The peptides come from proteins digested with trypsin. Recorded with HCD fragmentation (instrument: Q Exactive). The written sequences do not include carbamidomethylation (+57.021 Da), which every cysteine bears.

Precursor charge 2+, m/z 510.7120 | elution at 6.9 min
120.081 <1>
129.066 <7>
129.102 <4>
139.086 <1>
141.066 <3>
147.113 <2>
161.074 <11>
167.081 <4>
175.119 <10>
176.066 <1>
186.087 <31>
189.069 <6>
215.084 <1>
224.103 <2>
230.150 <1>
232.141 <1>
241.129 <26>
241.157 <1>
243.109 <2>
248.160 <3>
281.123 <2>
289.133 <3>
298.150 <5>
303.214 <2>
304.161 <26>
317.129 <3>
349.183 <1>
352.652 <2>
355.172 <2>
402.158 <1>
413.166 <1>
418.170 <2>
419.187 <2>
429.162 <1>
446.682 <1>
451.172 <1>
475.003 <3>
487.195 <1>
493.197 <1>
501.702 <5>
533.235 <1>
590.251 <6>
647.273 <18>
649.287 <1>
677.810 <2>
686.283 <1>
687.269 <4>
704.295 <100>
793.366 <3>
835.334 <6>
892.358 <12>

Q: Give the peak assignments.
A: 129.066 b2; 161.074 int. GM-CO; 175.119 y1; 186.087 b3; 189.069 int. GM; 289.133 a4; 304.161 y2; 317.129 b4; 352.652 y7²⁺; 402.158 y3-NH3; 418.170 y8²⁺; 419.187 y3; 446.682 y9²⁺; 501.702 parent-H2O²⁺; 533.235 y4; 590.251 y5; 647.273 y6; 686.283 y7-H2O; 687.269 y7-NH3; 704.295 y7; 835.334 y8; 892.358 y9

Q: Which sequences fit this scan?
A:
* GAGMGGGNDER, 99%

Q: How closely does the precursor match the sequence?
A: Referenced to the computed m/z of 510.7118, the error is +0.4 ppm.